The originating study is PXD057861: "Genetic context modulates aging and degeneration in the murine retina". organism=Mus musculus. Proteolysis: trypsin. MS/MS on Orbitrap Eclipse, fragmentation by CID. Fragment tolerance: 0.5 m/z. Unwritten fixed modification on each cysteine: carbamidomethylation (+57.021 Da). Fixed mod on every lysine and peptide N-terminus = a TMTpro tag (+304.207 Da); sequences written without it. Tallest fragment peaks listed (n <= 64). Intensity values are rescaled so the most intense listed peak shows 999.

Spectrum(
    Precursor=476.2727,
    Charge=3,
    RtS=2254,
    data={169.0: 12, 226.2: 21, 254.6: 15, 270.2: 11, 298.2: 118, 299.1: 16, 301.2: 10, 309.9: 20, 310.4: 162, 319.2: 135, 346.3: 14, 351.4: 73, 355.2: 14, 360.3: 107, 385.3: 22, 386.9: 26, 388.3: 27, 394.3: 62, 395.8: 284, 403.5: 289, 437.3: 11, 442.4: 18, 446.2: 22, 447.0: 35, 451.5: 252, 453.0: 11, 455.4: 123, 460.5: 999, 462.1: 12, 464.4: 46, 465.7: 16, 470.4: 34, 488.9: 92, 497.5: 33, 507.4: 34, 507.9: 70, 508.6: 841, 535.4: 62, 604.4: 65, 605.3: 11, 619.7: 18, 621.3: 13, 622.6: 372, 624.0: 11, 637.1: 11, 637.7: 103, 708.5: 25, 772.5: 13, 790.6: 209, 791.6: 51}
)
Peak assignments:
460.5 b6²⁺
508.6 y2
622.6 b3
403.5 y5²⁺
395.8 b5²⁺
451.5 y1
790.6 b5
319.2 y3²⁺
360.3 b4²⁺
637.7 y3
488.9 b7²⁺
351.4 b4-H2O²⁺
604.4 b3-H2O
535.4 b2
394.3 y5-H2O²⁺
791.6 b5+i
447.0 y6²⁺
507.4 a2
386.9 b5-H2O²⁺
708.5 y4
605.3 b3-H2O+i
Likeliest peptide: TESPAEGK 99%
Modifications: only the fixed ones
Calculated mass: 1425.7961 Da
Mass error: +0.2 ppm
Explained intensity: 82%
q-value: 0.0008